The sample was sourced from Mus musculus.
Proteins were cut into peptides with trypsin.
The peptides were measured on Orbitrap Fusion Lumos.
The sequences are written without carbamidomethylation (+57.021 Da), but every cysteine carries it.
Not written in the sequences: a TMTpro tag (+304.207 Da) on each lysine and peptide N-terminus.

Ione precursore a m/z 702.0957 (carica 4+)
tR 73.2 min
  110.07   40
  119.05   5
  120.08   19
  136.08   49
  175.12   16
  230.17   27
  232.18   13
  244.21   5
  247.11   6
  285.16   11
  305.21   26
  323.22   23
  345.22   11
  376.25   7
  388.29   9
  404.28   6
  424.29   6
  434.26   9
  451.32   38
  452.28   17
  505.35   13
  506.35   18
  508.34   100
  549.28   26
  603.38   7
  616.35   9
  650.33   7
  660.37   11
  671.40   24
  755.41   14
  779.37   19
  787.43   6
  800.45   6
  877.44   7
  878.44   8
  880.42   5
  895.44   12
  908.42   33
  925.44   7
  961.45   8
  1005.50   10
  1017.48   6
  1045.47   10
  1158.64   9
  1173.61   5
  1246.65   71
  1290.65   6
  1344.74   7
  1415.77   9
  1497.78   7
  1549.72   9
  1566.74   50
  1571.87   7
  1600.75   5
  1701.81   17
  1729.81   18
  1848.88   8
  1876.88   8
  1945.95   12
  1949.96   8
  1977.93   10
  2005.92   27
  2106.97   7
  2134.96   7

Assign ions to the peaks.
451.32 y1 +K | 508.34 y2 +G | 671.40 y3 +Y | 800.45 y4 +E | 434.26 b1 +E | 549.28 b2 +D | 650.33 b3 +T | 779.37 b4 +E | 908.42 b5 +E | 1045.47 b6 +H | 1566.74 b10 | 1729.81 b11 +Y | 1876.88 b12 +F | 2005.92 b13 +E | 2134.96 b14 +E | 1549.72 b10-NH3 | 880.42 a5 | 1017.48 a6 | 1701.81 a11 | 1848.88 a12 | 1977.93 a13 | 2106.97 a14 | 110.07 imm. H | 120.08 imm. F | 136.08 imm. Y | 305.21 whole tag

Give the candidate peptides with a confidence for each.
#1 EDTEEHHLRDYFEEYGK (prob. 0.99)

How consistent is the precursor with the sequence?
The calculated m/z is 702.0957, so the error is -0.1 ppm.

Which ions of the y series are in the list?
y1, y2, y3 and y4.